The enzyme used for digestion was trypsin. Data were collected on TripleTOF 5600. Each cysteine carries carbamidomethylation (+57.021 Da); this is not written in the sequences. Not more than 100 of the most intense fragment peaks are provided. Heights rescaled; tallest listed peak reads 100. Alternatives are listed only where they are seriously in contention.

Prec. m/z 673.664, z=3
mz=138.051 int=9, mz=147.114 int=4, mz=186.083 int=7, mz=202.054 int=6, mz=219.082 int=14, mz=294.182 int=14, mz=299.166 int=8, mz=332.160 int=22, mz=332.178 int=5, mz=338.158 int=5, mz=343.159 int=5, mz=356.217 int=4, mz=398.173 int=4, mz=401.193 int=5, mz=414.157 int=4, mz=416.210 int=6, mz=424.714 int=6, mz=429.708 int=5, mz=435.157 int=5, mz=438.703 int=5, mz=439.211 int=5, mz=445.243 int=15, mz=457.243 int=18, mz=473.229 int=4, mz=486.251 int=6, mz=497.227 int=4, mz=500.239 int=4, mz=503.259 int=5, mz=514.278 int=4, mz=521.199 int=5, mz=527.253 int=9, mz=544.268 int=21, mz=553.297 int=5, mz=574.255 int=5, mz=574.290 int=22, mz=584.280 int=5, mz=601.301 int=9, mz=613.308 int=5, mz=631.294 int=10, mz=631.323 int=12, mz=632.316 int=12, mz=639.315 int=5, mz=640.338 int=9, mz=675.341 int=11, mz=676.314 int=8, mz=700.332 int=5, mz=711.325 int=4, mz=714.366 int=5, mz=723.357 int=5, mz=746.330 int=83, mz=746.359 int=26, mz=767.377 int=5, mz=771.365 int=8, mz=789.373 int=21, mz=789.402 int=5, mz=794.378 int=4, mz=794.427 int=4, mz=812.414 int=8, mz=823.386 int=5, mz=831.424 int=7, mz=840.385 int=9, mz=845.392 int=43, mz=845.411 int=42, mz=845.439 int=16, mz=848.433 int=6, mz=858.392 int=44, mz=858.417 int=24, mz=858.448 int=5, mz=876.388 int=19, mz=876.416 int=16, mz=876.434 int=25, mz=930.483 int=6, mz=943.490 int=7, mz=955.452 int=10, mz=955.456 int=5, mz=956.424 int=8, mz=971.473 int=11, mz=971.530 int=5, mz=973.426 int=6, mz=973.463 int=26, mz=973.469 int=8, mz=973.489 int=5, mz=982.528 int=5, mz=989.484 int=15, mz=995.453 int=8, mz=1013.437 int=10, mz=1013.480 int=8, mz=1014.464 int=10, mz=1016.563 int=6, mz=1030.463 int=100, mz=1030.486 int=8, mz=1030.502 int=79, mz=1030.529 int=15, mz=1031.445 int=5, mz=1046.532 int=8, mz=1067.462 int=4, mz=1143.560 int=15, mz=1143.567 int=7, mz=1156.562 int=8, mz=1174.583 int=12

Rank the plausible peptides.
AM(ox)LLETGGSIGQVDSSYFK
Probability: 0.99

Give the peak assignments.
y1 147.114; b2 219.082; y2 294.182; b3 332.160; internal QVD 343.159; internal LLE 356.217; internal SYF 398.173; b4 445.243; y3 457.243; y4-NH3 527.253; y4 544.268; b5 574.290; y5-H2O 613.308; b6 675.341; y14^2 723.357; y6 746.330; b8-H2O 771.365; b8 789.373; b9-CH4SO 812.414; y7 845.411; b9-H2O 858.392; b9 876.416; y8-H2O 955.452; y8-NH3 956.424; b10-H2O 971.473; y8 973.463; b11-CH4SO 982.528; b10 989.484; y9 1030.486; b11 1046.532; y10 1143.567; b12-H2O 1156.562; b12 1174.583